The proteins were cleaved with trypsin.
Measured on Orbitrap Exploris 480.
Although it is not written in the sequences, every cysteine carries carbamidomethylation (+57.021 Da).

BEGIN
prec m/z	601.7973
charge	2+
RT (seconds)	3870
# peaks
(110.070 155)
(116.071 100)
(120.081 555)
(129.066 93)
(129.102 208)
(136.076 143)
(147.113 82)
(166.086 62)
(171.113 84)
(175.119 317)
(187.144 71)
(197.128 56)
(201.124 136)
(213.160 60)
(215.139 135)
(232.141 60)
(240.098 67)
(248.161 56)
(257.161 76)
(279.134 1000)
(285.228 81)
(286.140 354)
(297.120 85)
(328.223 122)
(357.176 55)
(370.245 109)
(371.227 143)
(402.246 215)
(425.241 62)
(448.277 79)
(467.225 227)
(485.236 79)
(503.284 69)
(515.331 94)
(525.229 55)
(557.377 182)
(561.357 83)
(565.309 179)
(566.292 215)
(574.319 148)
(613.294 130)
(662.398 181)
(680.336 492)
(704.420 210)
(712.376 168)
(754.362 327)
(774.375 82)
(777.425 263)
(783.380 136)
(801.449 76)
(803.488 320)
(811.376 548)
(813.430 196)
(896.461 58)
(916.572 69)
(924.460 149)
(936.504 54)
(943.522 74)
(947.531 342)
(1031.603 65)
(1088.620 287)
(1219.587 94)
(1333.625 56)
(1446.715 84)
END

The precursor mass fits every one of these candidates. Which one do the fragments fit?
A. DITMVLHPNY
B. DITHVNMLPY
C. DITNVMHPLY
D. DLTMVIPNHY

Option: B; peptide: DITHVNMLPY. Matched b and y ion counts: 0 for A, 6 for B, 1 for C and 0 for D.

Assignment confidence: 0.99
Annotated peaks: 110.070 imm(H) | 136.076 imm(Y) | 201.124 a2+ | 279.134 y2+ | 467.225 b4+ | 566.292 b5+ | 680.336 b6+ | 783.380 a7+ | 811.376 b7+ | 896.461 a8+ | 924.460 b8+